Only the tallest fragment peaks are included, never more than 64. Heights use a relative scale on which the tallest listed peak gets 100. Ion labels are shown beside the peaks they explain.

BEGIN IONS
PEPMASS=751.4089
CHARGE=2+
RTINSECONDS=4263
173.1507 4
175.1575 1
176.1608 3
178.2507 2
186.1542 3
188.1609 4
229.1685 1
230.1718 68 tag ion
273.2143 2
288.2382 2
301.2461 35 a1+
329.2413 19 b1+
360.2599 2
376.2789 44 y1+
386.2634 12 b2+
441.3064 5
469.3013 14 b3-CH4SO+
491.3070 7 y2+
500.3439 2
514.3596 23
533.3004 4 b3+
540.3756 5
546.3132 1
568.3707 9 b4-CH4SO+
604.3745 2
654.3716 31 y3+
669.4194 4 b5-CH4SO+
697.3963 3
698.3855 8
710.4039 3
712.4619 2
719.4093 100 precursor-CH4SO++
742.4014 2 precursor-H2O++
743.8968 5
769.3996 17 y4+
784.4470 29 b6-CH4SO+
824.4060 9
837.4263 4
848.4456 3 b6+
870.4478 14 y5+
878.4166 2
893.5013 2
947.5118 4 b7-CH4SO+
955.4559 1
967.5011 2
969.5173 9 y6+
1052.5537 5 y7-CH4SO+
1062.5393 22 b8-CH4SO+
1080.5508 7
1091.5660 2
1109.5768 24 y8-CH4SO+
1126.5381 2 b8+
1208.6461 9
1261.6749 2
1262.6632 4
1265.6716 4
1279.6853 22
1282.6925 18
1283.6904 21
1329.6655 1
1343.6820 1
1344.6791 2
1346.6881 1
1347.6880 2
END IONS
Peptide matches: {"[TMT6plex]-VGM[Oxidation]VTDYDK[TMT6plex]": 0.99}
Molecular formula: C60[13C]8H110N12[15N]2O21S; Calculated monoisotopic mass: 1500.7900 Da; Share of listed intensity explained: 71%; Cleavages seen: 8 of 8; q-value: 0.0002; From protein: DNA-directed RNA polymerase subunit alpha (rpoA, B8G1Z4); Location: 185-193; Organism: Desulfitobacterium hafniense; Order not fixed by the main ion series: none

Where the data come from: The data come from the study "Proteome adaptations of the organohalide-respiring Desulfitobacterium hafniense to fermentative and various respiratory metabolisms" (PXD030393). The origin of the sample is Desulfitobacterium hafniense DCB-2. Proteolysis was carried out with trypsin. Spectra from Orbitrap Fusion Lumos, fragmentation method HCD.